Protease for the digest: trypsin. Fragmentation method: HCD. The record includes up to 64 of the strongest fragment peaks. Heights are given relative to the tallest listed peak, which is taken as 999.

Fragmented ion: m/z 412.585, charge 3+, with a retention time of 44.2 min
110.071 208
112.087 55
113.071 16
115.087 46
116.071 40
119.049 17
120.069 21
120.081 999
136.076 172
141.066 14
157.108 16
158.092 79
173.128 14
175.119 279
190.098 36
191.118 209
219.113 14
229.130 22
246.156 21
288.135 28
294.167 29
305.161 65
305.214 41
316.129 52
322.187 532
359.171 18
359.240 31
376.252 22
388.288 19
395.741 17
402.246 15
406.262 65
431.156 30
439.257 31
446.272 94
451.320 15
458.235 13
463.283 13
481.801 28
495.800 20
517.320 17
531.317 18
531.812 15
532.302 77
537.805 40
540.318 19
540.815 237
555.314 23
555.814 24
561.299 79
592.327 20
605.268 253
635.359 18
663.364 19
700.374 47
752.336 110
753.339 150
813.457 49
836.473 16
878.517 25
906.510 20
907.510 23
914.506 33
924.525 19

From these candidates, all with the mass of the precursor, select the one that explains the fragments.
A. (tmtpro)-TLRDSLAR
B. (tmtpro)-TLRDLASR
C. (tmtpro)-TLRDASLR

Option A, (tmtpro)-TLRDSLAR. The b and y ion matches total 10 for A, 6 for B and 6 for C.

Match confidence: 0.99
Peak labels:
| m/z | ion |
|---|---|
| 112.087 | imm(R-NH3) |
| 157.108 | y1-H2O |
| 158.092 | y1-NH3 |
| 175.119 | y1 |
| 229.130 | y2-NH3 |
| 246.156 | y2 |
| 305.214 | tag ion |
| 359.240 | y3 |
| 395.741 | b4++ |
| 406.262 | b1 |
| 439.257 | b5++ |
| 446.272 | y4 |
| 495.800 | b6++ |
| 531.317 | b7++ |
| 561.299 | y5 |
| 700.374 | y6-NH3 |
| 813.457 | y7-NH3 |